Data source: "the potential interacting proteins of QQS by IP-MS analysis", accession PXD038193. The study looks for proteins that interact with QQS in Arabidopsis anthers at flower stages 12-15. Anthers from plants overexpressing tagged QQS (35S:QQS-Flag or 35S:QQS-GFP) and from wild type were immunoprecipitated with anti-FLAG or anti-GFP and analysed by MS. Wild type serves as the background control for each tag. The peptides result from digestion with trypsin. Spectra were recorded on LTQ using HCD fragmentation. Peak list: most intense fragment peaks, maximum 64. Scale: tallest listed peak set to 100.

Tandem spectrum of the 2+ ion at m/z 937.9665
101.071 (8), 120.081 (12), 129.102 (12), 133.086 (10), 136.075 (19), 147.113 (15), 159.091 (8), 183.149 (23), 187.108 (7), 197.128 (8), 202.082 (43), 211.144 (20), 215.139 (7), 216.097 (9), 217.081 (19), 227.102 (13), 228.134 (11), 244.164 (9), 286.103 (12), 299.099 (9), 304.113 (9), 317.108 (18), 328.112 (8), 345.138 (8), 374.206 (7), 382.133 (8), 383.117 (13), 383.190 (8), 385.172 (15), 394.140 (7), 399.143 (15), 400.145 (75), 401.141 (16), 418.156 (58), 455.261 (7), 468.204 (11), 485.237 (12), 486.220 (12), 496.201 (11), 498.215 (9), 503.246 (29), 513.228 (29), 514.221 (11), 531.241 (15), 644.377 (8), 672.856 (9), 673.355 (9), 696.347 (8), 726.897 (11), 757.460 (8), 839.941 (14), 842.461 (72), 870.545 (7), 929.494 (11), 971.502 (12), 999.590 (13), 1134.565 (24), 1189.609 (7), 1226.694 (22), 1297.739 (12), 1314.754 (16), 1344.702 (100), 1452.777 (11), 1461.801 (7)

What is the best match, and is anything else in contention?
NSDTLPIYEPGLDDVVK
Certainty: probable, 90%
Close rivals: none in contention

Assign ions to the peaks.
y1-H2O 129.102
imm Y 136.075
y1 147.113
internal-LP-CO 183.149
internal-TL-H2O 197.128
b2 202.082
internal-LP 211.144
internal-TL 215.139
internal-DT 217.081
internal-EP 227.102
internal-SDT-H2O 286.103
b3-H2O 299.099
internal-SDT 304.113
b3 317.108
internal-PIY 374.206
internal-PGLD 383.190
b4-H2O 400.145
b4 418.156
internal-PGLDD 498.215
a5 503.246
b5-H2O 513.228
b5 531.241
y12(2+) 672.856
y12(2+) isotope 673.355
y8 842.461
y9 971.502
y10 1134.565
y12 1344.702

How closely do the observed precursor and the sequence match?
The mass error is -6.7 ppm, as the calculated m/z is 937.9727.